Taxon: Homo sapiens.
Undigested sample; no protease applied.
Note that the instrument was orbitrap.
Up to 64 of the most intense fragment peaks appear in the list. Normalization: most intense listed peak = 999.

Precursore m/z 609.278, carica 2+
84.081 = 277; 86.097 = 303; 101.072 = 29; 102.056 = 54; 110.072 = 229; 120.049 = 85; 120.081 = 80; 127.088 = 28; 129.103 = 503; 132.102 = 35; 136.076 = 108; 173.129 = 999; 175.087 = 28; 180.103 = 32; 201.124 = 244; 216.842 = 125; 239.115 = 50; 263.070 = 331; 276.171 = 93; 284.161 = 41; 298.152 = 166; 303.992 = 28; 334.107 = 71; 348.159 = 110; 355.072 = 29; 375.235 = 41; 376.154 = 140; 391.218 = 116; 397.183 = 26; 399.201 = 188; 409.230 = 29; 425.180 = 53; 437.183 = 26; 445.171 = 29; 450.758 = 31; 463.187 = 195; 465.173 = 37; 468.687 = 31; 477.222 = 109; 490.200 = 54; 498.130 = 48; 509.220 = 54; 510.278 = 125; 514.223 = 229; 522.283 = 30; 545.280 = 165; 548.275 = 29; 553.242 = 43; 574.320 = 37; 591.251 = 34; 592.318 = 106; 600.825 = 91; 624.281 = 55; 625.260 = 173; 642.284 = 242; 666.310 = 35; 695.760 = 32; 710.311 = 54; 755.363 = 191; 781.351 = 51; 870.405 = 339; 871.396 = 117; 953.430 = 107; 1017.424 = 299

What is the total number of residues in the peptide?
Its length is 11 residues.

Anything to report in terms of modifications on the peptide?
Yes, record oxidation on M3.

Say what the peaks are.
86.097	imm. L/I
101.072	imm. Q
110.072	imm. H
173.129	a(2)
201.124	b(2)
239.115	internal TH
263.070	internal M(+15.99)D
284.161	b(3)-CH4SO
298.152	y(3)
348.159	b(3)
376.154	internal LM(+15.99)D
399.201	y(4)
425.180	internal DTHA
445.171	b(4)-H2O
463.187	b(4)
477.222	y(9)-CH4SO++
509.220	y(9)++
514.223	y(5)
624.281	y(6)-H2O
625.260	y(6)-NH3
642.284	y(6)
755.363	y(7)
870.405	y(8)
953.430	y(9)-CH4SO
1017.424	y(9)

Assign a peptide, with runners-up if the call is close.
SLM(+15.99)DLQDTHAA
Certainty: very strong, 99%

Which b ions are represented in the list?
b2, b3 and b4.